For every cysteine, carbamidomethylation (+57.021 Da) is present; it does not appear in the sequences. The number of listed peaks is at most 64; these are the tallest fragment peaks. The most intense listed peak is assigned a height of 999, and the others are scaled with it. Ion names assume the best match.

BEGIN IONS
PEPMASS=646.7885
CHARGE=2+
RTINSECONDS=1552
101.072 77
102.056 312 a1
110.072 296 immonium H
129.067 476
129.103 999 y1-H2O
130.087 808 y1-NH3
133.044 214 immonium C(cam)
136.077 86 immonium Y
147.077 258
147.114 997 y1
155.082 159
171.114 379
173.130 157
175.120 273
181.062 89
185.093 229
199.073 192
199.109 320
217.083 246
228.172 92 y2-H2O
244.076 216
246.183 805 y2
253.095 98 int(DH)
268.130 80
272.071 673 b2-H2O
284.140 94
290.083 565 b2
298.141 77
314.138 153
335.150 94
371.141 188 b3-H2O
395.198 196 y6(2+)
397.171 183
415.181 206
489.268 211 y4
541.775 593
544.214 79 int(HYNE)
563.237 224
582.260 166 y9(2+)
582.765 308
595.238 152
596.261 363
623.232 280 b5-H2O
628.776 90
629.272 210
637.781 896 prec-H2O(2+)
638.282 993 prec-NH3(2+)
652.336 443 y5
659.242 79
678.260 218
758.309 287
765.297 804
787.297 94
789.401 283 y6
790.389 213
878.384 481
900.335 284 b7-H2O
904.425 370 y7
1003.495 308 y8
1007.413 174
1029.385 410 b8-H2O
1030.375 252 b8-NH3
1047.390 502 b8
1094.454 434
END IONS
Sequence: Q(deam)CVDHYNEVK
Certainty: 0.99
Theoretical neutral mass: 1291.5503 Da; Precursor mass error: +9.4 ppm; Cleavages seen: 8 of 9; From protein: NADH dehydrogenase [ubiquinone] 1 alpha subcomplex subunit 10, mitochondrial (NDUFA10, O95299); Position in protein: 182-191; Measured neutral mass: 1291.562 Da

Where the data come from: The biological source of the sample is Homo sapiens. Proteins were proteolysed with trypsin. For these spectra the fragmentation method was HCD.